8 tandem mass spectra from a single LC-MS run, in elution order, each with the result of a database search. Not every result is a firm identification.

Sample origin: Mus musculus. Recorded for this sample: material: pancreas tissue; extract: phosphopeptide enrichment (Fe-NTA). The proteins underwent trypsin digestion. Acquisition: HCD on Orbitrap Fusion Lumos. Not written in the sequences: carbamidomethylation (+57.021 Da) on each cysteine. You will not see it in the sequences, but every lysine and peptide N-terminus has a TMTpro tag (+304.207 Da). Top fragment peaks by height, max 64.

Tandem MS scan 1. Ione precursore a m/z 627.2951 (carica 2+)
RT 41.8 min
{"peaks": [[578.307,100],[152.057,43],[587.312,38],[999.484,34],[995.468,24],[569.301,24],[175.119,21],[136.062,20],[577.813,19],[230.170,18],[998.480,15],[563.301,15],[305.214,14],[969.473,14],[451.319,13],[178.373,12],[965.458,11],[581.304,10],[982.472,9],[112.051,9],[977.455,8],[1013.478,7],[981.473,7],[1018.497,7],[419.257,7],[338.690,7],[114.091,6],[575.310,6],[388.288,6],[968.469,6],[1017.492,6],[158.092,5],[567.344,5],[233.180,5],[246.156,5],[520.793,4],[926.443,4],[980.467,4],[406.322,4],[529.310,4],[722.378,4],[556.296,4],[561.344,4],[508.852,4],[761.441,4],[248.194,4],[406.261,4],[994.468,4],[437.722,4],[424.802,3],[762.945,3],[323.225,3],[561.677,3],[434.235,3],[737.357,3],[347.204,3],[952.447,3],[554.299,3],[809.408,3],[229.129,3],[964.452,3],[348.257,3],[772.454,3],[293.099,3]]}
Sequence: NSS[Phospho]FSTAR (leaning) / NS[Phospho]SFSTAR (doubtful)
Annotated peaks for the first candidate: 578.307 [p-98(2+)], 175.119 [y1], 305.214 [whole tag], 581.304 [y5], 419.257 [b1], 575.310 [b3-98], 158.092 [y1-17], 246.156 [y2], 722.378 [b4-98], 434.235 [y4], 737.357 [y7-98], 347.204 [y3], 809.408 [b5-98], 229.129 [y2-17]

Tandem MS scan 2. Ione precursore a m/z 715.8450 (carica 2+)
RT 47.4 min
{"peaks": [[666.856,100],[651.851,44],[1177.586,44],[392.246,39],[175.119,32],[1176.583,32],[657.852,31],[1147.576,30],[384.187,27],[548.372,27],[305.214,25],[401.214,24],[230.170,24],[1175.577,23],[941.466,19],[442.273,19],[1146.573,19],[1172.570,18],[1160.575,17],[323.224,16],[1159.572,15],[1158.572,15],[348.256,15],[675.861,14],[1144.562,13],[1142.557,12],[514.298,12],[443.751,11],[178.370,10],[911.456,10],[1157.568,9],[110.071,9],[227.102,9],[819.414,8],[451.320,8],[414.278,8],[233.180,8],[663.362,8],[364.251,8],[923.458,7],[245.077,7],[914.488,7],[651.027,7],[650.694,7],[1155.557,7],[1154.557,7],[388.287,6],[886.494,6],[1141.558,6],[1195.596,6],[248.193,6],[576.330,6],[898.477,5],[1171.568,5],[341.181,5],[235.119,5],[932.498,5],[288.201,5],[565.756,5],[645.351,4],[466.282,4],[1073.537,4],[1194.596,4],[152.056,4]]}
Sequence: SPSSSS[Phospho]LPER (tentative) / SPSSS[Phospho]SLPER (doubtful) / SPSS[Phospho]SSLPER (doubtful)
Annotated peaks for the first candidate: 666.856 [p-98(2+)], 392.246 [b1], 175.119 [y1], 384.187 [y3-17], 305.214 [whole tag], 401.214 [y3], 941.466 [y9-98], 514.298 [y4], 819.414 [b6-98], 663.362 [b4], 364.251 [a1], 576.330 [b3], 932.498 [b7-98], 645.351 [b4-18]

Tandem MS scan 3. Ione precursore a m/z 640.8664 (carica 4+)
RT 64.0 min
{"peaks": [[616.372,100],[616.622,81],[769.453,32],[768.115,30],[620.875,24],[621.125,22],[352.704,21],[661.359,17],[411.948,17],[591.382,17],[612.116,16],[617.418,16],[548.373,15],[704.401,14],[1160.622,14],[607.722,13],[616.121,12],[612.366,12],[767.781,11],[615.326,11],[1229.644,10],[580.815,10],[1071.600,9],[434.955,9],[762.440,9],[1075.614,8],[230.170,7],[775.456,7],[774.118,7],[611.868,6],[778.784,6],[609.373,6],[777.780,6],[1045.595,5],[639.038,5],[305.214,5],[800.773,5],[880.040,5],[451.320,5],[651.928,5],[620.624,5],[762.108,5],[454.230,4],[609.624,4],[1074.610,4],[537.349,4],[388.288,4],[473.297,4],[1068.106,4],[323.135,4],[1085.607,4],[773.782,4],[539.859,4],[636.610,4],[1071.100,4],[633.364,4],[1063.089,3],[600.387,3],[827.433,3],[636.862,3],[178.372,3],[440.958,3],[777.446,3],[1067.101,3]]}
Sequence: RAGDVLEDS[Phospho]PKRPK (fairly confident)
Annotated peaks: 616.372 [p-98(4+)], 616.622 [p-98(4+) M+1], 352.704 [b4(2+)], 411.948 [y5(3+)], 617.418 [y5(2+)], 548.373 [y2], 704.401 [b4], 1160.622 [b8], 615.326 [b9-98(2+)], 1229.644 [b9-98], 580.815 [b8(2+)], 1045.595 [b7], 305.214 [whole tag], 880.040 [y10-98(2+)], 451.320 [y1], 651.928 [y6-98(2+)], 636.610 [p-17(4+)], 636.862 [p-17(4+) M+1]

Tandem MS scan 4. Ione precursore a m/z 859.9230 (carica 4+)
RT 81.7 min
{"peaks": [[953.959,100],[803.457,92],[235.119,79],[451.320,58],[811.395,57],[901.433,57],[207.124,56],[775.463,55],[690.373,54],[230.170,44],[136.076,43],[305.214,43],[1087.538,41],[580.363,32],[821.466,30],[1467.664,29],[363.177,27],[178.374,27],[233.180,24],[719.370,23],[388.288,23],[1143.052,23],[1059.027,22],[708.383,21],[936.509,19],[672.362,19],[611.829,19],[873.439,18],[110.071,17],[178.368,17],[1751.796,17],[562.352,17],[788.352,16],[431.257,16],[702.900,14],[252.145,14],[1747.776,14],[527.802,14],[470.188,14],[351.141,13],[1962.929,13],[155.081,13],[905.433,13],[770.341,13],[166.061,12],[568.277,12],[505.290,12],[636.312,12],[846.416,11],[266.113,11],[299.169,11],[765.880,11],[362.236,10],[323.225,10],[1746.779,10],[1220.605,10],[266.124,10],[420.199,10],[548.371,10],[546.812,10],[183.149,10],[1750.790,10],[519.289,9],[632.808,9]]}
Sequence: GS[Phospho]TTGLPHQGPLPQEDSEERPCVEK (fairly confident) / GST[Phospho]TGLPHQGPLPQEDSEERPCVEK (doubtful)
Annotated peaks for the first candidate: 953.959 [y13(2+)], 803.457 [b6-98], 235.119 [internal PH], 451.320 [y1], 901.433 [b6], 207.124 [internal PH-28], 690.373 [b5-98], 305.214 [whole tag], 1087.538 [y16(2+)], 580.363 [y2], 363.177 [internal PHQ], 719.370 [y9(2+)], 1143.052 [y17-17(2+)], 1059.027 [y15(2+)], 936.509 [y5], 611.829 [b10-98(2+)], 873.439 [a6], 110.071 [imm. H], 562.352 [y2-18], 788.352 [b5], 431.257 [b2-98], 470.188 [internal PQED], 155.081 [internal GP], 905.433 [y12(2+)], 770.341 [b5-18], 568.277 [b8(2+)], 636.312 [y13(3+)], 765.880 [b12(2+)], 362.236 [b1], 266.124 [internal HQ], 420.199 [internal PHQG], 546.812 [y6(2+)], 519.289 [b8-98(2+)]

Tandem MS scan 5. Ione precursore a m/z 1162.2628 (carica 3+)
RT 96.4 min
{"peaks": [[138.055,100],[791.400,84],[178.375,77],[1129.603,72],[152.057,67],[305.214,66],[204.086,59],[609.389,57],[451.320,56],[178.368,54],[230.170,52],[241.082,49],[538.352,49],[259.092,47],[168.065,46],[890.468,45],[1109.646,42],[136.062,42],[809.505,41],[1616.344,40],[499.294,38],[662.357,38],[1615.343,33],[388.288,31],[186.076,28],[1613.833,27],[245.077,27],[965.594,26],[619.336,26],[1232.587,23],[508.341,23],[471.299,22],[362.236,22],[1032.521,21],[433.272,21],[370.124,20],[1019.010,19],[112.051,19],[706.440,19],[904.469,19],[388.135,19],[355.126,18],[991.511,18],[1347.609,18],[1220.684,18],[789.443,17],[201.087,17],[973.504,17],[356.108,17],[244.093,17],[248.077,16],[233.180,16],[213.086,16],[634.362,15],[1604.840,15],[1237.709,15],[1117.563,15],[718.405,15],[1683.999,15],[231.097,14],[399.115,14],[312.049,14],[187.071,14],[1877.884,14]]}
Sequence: GHYEVTGS[Phospho]DDEAGKLQGSGVSLASK (fairly confident)
Annotated peaks: 791.400 [b4], 1129.603 [p-98(3+)], 305.214 [whole tag], 609.389 [y3], 451.320 [y1], 538.352 [y2], 890.468 [b5], 1109.646 [y9], 809.505 [y5], 499.294 [b2], 662.357 [b3], 965.594 [y7], 1232.587 [b9-98], 471.299 [a2], 362.236 [b1], 1019.010 [b14-98(2+)], 991.511 [b6], 1347.609 [b10-98], 1220.684 [y10-17], 973.504 [b6-18], 634.362 [a3], 1237.709 [y10], 1117.563 [b8-98]

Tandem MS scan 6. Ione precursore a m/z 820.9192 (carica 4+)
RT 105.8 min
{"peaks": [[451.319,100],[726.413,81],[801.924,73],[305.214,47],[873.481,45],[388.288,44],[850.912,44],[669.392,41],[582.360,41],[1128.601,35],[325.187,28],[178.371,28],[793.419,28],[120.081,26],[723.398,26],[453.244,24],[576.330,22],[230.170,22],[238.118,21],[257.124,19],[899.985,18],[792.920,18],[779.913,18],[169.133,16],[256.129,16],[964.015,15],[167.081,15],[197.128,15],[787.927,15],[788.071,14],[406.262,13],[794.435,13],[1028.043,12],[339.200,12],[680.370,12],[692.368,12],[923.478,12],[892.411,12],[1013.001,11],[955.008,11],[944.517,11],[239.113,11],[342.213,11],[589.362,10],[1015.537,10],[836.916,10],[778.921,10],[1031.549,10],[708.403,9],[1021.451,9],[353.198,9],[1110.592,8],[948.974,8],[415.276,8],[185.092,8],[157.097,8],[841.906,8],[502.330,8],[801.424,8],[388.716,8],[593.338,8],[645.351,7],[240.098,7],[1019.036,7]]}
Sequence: TTS[Phospho]FAESCKPVQQPSAFGSMK (leaning) / TT[Phospho]SFAESCKPVQQPSAFGSMK (doubtful)
Annotated peaks for the first candidate: 451.319 [y1], 726.413 [y4], 801.924 [b9-98(2+)], 305.214 [whole tag], 873.481 [y5], 850.912 [b9(2+)], 669.392 [y3], 582.360 [y2], 1128.601 [y8], 325.187 [internal PVQ], 120.081 [imm. F], 723.398 [b4-98], 453.244 [internal PVQQ], 576.330 [b3-98], 238.118 [internal PSA-18], 257.124 [internal QQ], 899.985 [b11-98(2+)], 169.133 [internal PV-28], 256.129 [internal PSA], 964.015 [b12-98(2+)], 167.081 [internal PS-18], 197.128 [internal PV], 406.262 [b1], 794.435 [b5-98], 1028.043 [b13-98(2+)], 680.370 [internal SCK], 923.478 [b6-98], 892.411 [b5], 1013.001 [b12(2+)], 944.517 [y6], 1031.549 [y7], 708.403 [y4-18], 1021.451 [b6], 1110.592 [y8-18], 948.974 [b11(2+)], 185.092 [internal PS], 157.097 [internal PS-28], 841.906 [b9-18(2+)], 593.338 [internal CK]

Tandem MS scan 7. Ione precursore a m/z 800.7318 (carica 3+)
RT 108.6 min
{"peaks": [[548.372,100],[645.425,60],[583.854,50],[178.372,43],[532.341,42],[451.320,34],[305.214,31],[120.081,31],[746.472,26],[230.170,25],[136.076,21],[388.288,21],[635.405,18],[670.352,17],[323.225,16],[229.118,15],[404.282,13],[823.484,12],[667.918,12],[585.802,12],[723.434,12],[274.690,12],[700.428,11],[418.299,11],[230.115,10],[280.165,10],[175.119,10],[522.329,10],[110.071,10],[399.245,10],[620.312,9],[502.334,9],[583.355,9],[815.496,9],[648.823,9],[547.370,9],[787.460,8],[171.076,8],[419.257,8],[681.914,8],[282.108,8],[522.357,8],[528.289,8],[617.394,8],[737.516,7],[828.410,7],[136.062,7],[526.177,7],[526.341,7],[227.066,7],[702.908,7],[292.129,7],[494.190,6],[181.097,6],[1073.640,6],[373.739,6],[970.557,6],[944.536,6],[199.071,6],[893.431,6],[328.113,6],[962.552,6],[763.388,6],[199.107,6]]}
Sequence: GGLLTSEEDS[Phospho]GFSTSPK (leaning) / GGLLTS[Phospho]EEDSGFSTSPK (doubtful)
Annotated peaks for the first candidate: 548.372 [y2], 645.425 [b4], 532.341 [b3], 451.320 [y1], 305.214 [whole tag], 120.081 [imm. F], 746.472 [b5], 635.405 [y3], 823.484 [y5], 274.690 [y2(2+)], 815.496 [b6-18], 419.257 [b2], 617.394 [y3-18], 292.129 [internal GFS], 970.557 [y6], 944.536 [b7-18], 962.552 [b7]

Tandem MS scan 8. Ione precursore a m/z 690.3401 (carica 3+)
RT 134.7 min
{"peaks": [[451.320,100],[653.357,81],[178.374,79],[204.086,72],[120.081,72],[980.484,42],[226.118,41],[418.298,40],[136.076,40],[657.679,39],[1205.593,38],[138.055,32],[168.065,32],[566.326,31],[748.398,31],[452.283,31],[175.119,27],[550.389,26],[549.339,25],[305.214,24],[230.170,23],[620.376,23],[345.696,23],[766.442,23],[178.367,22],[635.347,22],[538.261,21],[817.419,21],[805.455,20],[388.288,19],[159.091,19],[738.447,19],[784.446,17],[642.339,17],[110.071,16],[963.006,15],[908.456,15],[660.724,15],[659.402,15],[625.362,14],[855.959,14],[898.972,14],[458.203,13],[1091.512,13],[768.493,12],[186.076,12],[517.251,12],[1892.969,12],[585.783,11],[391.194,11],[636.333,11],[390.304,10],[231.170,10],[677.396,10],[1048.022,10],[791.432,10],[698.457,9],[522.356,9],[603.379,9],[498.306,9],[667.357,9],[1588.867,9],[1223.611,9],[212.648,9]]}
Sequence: FNSLPQYS[Phospho]PITFDR (confident)
Annotated peaks: 653.357 [b3], 120.081 [imm. F], 980.484 [y8-98], 136.076 [imm. Y], 657.679 [p-98(3+)], 1205.593 [y10-98], 566.326 [b2], 748.398 [y6], 452.283 [b1], 175.119 [y1], 305.214 [whole tag], 766.442 [b4], 635.347 [b3-18], 538.261 [y4], 817.419 [y7-98], 738.447 [a4], 625.362 [a3], 458.203 [y7(2+)], 636.333 [b3-17]